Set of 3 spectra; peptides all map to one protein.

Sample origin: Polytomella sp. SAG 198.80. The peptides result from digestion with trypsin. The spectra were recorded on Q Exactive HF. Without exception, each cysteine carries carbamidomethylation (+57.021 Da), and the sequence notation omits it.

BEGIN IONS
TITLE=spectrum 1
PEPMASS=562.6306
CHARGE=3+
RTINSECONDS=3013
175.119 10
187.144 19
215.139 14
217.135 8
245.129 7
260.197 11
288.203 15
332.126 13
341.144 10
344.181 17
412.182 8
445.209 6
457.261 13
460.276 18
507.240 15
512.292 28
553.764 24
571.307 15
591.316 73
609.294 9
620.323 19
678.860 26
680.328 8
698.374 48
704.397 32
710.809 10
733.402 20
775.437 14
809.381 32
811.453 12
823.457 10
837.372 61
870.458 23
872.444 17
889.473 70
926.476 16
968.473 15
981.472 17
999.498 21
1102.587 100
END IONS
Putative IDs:
1. TLEINPENAIMAELK | 0.99
Peak identities: 187.144 a2, 215.139 b2, 260.197 y2, 332.126 int(MAE), 341.144 int(NPE), 344.181 b3, 412.182 int(PENA), 445.209 int(IMAE), 457.261 b4, 460.276 y4, 571.307 b5, 591.316 y5, 704.397 y6, 775.437 y7, 872.444 y8-NH3, 889.473 y8

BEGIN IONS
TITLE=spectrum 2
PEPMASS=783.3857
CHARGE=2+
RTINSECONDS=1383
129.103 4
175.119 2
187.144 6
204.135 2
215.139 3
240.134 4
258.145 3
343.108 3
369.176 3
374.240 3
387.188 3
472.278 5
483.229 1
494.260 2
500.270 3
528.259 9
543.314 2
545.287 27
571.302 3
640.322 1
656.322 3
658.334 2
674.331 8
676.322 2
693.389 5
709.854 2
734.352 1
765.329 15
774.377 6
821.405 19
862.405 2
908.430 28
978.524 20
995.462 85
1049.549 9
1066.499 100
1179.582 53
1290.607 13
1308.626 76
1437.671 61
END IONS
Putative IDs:
1. KEELASSFEPLCR | 0.99
Peak identities: 175.119 y1, 240.134 b2-H2O, 258.145 b2, 369.176 b3-H2O, 387.188 b3, 472.278 a4, 500.270 b4, 528.259 y4-NH3, 545.287 y4, 656.322 y5-H2O, 658.334 b6, 674.331 y5, 774.377 precursor-H2O²⁺, 821.405 y6, 908.430 y7, 995.462 y8, 1066.499 y9, 1179.582 y10, 1290.607 y11-H2O, 1308.626 y11, 1437.671 y12

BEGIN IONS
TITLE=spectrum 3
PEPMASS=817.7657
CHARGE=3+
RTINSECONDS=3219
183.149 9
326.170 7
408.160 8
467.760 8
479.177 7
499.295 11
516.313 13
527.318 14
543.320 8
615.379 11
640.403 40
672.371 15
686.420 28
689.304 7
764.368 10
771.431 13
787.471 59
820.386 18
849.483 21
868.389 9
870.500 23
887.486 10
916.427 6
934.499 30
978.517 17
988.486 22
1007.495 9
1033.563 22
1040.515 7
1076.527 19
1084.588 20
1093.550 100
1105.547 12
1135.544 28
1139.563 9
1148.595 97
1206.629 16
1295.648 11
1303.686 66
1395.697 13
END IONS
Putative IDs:
1. KGLEVLFM(ox)VDPIDEYAVQQLK | 0.99
Peak identities: 326.170 int(DPI), 467.760 b8²⁺, 479.177 int(DEYA), 499.295 y4-NH3, 516.313 y4, 527.318 b5, 615.379 y5, 640.403 b6, 686.420 y6, 787.471 b7, 849.483 y7, 934.499 b8, 978.517 y8, 1033.563 b9, 1076.527 y9-NH3, 1093.550 y9, 1148.595 b10, 1206.629 y10, 1303.686 y11

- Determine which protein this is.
  Histidine kinase/HSP90-like ATPase domain-containing protein (PPAR00522_LOCUS4329, A0A7S0YC02, Polytomella parva).

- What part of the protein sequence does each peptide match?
  KGLEVLFMVDPIDEYAVQQLK (483-503), KEELASSFEPLCR (530-542), TLEINPENAIMAELK (602-616).

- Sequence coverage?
  A total of 49 of 699 residues (7%).